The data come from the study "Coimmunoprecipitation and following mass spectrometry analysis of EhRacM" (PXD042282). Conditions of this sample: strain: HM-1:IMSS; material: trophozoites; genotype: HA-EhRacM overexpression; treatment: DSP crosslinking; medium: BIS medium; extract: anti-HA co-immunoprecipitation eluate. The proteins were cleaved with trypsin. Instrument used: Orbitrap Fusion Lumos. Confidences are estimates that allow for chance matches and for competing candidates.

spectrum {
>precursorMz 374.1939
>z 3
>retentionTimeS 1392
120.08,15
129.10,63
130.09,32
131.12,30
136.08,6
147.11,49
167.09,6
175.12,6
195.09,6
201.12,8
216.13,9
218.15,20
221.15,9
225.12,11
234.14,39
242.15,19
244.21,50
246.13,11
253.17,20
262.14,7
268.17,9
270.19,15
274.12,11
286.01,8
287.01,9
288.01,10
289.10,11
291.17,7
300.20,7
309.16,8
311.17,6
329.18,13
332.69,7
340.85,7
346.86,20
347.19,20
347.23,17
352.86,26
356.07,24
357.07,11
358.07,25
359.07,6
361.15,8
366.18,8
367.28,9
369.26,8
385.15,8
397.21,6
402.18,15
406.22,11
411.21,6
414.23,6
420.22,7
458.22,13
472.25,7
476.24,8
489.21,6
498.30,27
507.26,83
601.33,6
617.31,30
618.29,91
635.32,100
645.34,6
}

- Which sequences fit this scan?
  LRVEM[+15.9949]EEAK, confident, 99%

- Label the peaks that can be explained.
  y1 (147.11), y2 (218.15), y3 (347.19), y4 (476.24), b2 (270.19), b3 (369.26), b4 (498.30), b5 (645.34), y1-18 (129.10), y1-17 (130.09), y2-17 (201.12), y3-18 (329.18), y4-18 (458.22), b2-17 (253.17), parent-64^3+ (352.86)

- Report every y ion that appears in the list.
  y1, y2, y3 and y4.

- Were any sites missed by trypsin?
  Number missed: 1, directly after R2.